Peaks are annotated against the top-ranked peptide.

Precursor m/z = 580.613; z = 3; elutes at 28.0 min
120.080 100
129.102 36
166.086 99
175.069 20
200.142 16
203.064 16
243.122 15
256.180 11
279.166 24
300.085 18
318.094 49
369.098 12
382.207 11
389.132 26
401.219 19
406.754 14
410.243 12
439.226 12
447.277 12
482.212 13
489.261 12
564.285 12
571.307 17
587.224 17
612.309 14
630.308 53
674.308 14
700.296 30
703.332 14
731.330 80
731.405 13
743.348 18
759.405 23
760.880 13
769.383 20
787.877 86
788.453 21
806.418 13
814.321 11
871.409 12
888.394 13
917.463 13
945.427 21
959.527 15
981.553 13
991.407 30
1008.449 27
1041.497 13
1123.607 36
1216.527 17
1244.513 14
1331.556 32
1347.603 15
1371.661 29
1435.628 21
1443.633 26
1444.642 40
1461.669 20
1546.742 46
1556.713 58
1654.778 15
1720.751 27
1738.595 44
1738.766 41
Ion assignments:
166.086,y1+
279.166,y2+
612.309,y10++
769.383,y13++
203.064,b2+
318.094,b3+
389.132,b4+
630.308,b6+
888.394,b8+
991.407,b9+
1347.603,b12+
674.308,b12++
1461.669,b13+
731.330,b13++
787.877,b14++
489.261,y4-NH3+
731.405,y6-H2O+
760.880,y13-NH3++
300.085,b3-H2O+
1216.527,b11-H2O+
1443.633,b13-H2O+
1444.642,b13-NH3+
1556.713,b14-H2O+
175.069,a2+
200.142,internal-AK
120.080,F immonium
Assignment: DSDAKIEECKDLNIF, probability 0.99
PTMs: none | Molecular formula: C74H118N18O28S | Theoretical neutral mass: 1738.8084 Da | Intensity explained: 54% | Cleavages seen: 10 of 14 | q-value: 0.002 | Protein match: Mucolipin-2 (MCOLN2, Q8IZK6) | Protein positions: 266-280 | Measured neutral mass: 1738.817 Da | Order taken from the database: D1-S2, K10-L12

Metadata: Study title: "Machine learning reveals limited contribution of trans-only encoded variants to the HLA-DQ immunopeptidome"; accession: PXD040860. Source organism: Homo sapiens. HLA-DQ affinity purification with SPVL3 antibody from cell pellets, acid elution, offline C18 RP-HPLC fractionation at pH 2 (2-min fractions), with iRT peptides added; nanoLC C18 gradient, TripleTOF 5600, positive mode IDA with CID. Sample details: run type: fraction series; strain: IHW09063; material: HLA-homozygous B lymphoblastoid cells; medium: RPMI with 15% fetal bovine serum and sodium pyruvate; extract: HLA-DQ-bound peptides (SPVL3 antibody affinity eluate); fraction: RP-HPLC fraction 22. Was there a digestion step? No, the peptides were measured without protease treatment. The experiment used TripleTOF 5600 as its mass spectrometer.